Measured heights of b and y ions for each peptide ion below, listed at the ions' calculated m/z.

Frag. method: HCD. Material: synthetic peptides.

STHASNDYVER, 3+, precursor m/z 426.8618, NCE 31
mz 175.119 intensity 35 [y1]
mz 202.119 intensity 5 [y3²⁺]
mz 283.650 intensity 1 [y4²⁺]
mz 304.162 intensity 60 [y2]
mz 326.146 intensity 9 [b3]
mz 357.146 intensity 7 [b7²⁺]
mz 397.183 intensity 13 [b4]
mz 403.230 intensity 100 [y3]
mz 484.215 intensity 7 [b5]
mz 566.293 intensity 28 [y4]
mz 598.258 intensity 7 [b6]
mz 681.320 intensity 8 [y5]
mz 713.285 intensity 32 [b7]
mz 876.348 intensity 5 [b8]

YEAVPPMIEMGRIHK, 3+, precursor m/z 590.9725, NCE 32
mz 147.113 intensity 4 [y1]
mz 293.113 intensity 24 [b2]
mz 364.150 intensity 21 [b3]
mz 606.323 intensity 16 [y10²⁺]
mz 654.849 intensity 100 [y11²⁺]
mz 704.384 intensity 3 [y12²⁺]
mz 741.419 intensity 3 [y6]
mz 870.461 intensity 5 [y7]
mz 983.545 intensity 4 [y8]
mz 1114.586 intensity 3 [y9]
mz 1211.639 intensity 6 [y10]
mz 1308.692 intensity 1 [y11]

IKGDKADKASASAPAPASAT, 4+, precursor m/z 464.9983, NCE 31
mz 120.066 intensity 53 [y1]
mz 191.103 intensity 10 [y2]
mz 242.186 intensity 10 [b2]
mz 278.135 intensity 1 [y3]
mz 362.536 intensity 2 [b11³⁺]
mz 414.235 intensity 4 [b4]
mz 415.226 intensity 6 [b13³⁺]
mz 446.225 intensity 7 [y5]
mz 447.577 intensity 15 [b14³⁺]
mz 464.267 intensity 4 [b9²⁺]
mz 471.256 intensity 10 [b15³⁺]
mz 503.607 intensity 5 [b16³⁺]
mz 507.783 intensity 4 [b10²⁺]
mz 517.262 intensity 1 [y6]
mz 543.301 intensity 7 [b11²⁺]
mz 556.297 intensity 5 [b18³⁺]
mz 586.817 intensity 8 [b12²⁺]
mz 614.314 intensity 7 [y7]
mz 622.336 intensity 65 [b13²⁺]
mz 670.862 intensity 10 [b14²⁺]
mz 706.381 intensity 100 [b15²⁺]
mz 728.394 intensity 5 [b7]
mz 754.907 intensity 2 [b16²⁺]
mz 790.426 intensity 7 [b17²⁺]
mz 833.942 intensity 2 [b18²⁺]
mz 927.526 intensity 1 [b9]
mz 1014.558 intensity 1 [b10]
mz 1085.595 intensity 3 [b11]
mz 1243.664 intensity 4 [b13]
mz 1411.754 intensity 1 [b15]

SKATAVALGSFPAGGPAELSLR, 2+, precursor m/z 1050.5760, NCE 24
mz 459.256 intensity 14 [b5]
mz 488.319 intensity 7 [y4]
mz 558.325 intensity 29 [b6]
mz 629.362 intensity 29 [b7]
mz 742.446 intensity 57 [b8]
mz 799.467 intensity 21 [b9]
mz 886.499 intensity 21 [b10]
mz 899.495 intensity 14 [y9]
mz 1033.568 intensity 50 [b11]
mz 1067.584 intensity 100 [y11]
mz 1214.653 intensity 21 [y12]
mz 1301.685 intensity 21 [y13]
mz 1358.706 intensity 64 [y14]
mz 1471.790 intensity 29 [y15]
mz 1542.828 intensity 29 [y16]
mz 1641.896 intensity 7 [y17]

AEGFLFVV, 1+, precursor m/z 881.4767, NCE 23
mz 201.087 intensity 2 [b2]
mz 217.155 intensity 5 [y2]
mz 258.108 intensity 4 [b3]
mz 364.223 intensity 6 [y3]
mz 405.177 intensity 20 [b4]
mz 477.307 intensity 10 [y4]
mz 518.261 intensity 45 [b5]
mz 624.376 intensity 2 [y5]
mz 665.329 intensity 91 [b6]
mz 681.397 intensity 3 [y6]
mz 764.398 intensity 100 [b7]

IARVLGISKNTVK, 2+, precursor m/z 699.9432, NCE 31
mz 147.113 intensity 50 [y1]
mz 246.181 intensity 38 [y2]
mz 341.230 intensity 25 [b3]
mz 347.229 intensity 38 [y3]
mz 461.272 intensity 25 [y4]
mz 526.832 intensity 38 [b10²⁺]
mz 553.382 intensity 38 [b5]
mz 577.356 intensity 62 [b11²⁺]
mz 626.890 intensity 62 [b12²⁺]
mz 676.399 intensity 12 [y6]
mz 723.488 intensity 100 [b7]
mz 810.520 intensity 50 [b8]
mz 846.504 intensity 12 [y8]
mz 938.615 intensity 50 [b9]
mz 1052.657 intensity 25 [b10]
mz 1153.705 intensity 12 [b11]

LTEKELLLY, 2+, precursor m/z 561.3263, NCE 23
mz 182.081 intensity 78 [y1]
mz 215.139 intensity 11 [b2]
mz 295.165 intensity 38 [y2]
mz 408.249 intensity 3 [y3]
mz 414.247 intensity 14 [b7²⁺]
mz 470.789 intensity 21 [b8²⁺]
mz 504.784 intensity 2 [y8²⁺]
mz 601.319 intensity 2 [b5]
mz 714.403 intensity 16 [b6]
mz 778.471 intensity 3 [y6]
mz 827.487 intensity 100 [b7]
mz 907.513 intensity 20 [y7]
mz 940.571 intensity 90 [b8]
mz 1008.561 intensity 8 [y8]

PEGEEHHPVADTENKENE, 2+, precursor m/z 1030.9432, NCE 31
mz 227.103 intensity 10 [b2]
mz 262.103 intensity 5 [y2]
mz 284.124 intensity 5 [b3]
mz 413.167 intensity 5 [b4]
mz 519.241 intensity 40 [y4]
mz 542.209 intensity 15 [b5]
mz 599.760 intensity 5 [b11²⁺]
mz 633.284 intensity 25 [y5]
mz 679.268 intensity 35 [b6]
mz 714.805 intensity 5 [b13²⁺]
mz 762.326 intensity 25 [y6]
mz 771.826 intensity 15 [b14²⁺]
mz 816.327 intensity 100 [b7]
mz 835.874 intensity 45 [b15²⁺]
mz 863.374 intensity 15 [y7]
mz 889.385 intensity 20 [y15²⁺]
mz 900.395 intensity 65 [b16²⁺]
mz 913.380 intensity 10 [b8]
mz 917.896 intensity 15 [y16²⁺]
mz 957.417 intensity 35 [b17²⁺]
mz 978.401 intensity 5 [y8]
mz 1012.448 intensity 20 [b9]
mz 1083.485 intensity 10 [b10]
mz 1198.512 intensity 20 [b11]
mz 1245.559 intensity 35 [y11]
mz 1299.560 intensity 20 [b12]
mz 1428.603 intensity 15 [b13]
mz 1542.646 intensity 10 [b14]